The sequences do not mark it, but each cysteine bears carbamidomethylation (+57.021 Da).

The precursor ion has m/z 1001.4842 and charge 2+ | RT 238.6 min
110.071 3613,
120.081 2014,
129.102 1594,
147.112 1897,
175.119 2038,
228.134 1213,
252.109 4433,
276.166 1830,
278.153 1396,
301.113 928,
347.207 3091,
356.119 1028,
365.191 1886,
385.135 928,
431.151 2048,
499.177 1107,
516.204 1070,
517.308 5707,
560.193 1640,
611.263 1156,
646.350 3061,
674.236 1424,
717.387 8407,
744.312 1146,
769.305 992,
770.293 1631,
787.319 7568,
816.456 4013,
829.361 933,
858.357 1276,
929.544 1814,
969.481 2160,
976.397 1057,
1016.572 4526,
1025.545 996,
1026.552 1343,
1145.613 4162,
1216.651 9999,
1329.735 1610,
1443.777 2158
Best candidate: (ac)-DTNGENIAESLVAEGLATR
Chance of being right: 99%
PTMs: acetylation on the N-terminus
Formula: C82H136N24O34
Matched intensity: 55%
Source protein: Staphylococcal nuclease domain-containing protein 1 (SND1, Q7KZF4)
Position in protein: 117-135
Protein's organism: Homo sapiens
Order not shown by the fragments: D1-E5, G15-L16
Annotated peaks: y1 (175.12) | int NI (228.13) | y2 (276.17) | int NGE (301.11) | y3 (347.21) | y5 (517.31) | y6 (646.35) | y7 (717.39) | b7-NH3 (769.31) | y8 (816.46) | y9 (929.54) | y10 (1016.57) | y11 (1145.61) | y12 (1216.65) | y13 (1329.74) | y14 (1443.78)

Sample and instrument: The sample derives from Homo sapiens. Experimental condition: material: cell line; strain: 59M. Enzyme: trypsin. Tandem mass spectra were obtained by HCD.